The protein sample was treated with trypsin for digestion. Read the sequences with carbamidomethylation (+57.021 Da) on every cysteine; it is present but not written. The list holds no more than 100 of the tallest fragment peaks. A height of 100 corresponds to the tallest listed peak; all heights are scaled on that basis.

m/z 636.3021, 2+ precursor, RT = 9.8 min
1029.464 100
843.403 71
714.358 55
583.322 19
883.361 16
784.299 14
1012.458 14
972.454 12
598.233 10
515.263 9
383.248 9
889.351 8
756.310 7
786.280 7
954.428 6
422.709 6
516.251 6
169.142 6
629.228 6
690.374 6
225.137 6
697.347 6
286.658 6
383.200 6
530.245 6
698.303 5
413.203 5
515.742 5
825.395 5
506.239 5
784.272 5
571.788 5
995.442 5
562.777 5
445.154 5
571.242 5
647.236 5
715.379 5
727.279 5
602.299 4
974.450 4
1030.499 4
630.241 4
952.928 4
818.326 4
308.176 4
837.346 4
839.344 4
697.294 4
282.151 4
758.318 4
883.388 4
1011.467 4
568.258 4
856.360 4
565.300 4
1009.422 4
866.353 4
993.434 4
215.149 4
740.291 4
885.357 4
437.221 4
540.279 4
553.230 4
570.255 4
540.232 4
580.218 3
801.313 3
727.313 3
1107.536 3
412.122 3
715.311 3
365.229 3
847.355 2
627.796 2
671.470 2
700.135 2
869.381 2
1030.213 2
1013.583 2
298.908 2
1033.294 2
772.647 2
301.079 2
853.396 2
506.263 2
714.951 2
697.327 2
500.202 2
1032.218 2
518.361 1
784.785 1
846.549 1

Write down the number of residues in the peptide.
It has 11 residues.

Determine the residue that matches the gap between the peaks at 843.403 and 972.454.
It works out to 129.051, which fits glutamate (E) (residue mass 129.043).

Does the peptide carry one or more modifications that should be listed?
Negative.

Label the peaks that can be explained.
365.229 is y3-18, 413.203 is y7-18^2+, 506.239 is y9-18^2+, 540.232 is b5-18, 562.777 is y10-18^2+, 565.300 is y5-18, 571.788 is y10^2+, 583.322 is y5, 627.796 is parent-17^2+, 697.327 is y6-17, 714.358 is y6, 818.326 is b7, 825.395 is y7-18, 843.403 is y7, 889.351 is b8, 954.428 is y8-18, 972.454 is y8, 1011.467 is y9-18, 1012.458 is y9-17, 1029.464 is y9

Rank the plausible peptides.
EIGEEMEAHVK (confidence 99%)

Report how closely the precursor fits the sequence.
By calculation the m/z is 636.3005, which means an error of +2.6 ppm.

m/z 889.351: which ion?
What appears at m/z 889.351 is b8, namely the first 8 residues (EIGEEMEA), charge 1+.

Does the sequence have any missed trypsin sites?
No site was missed.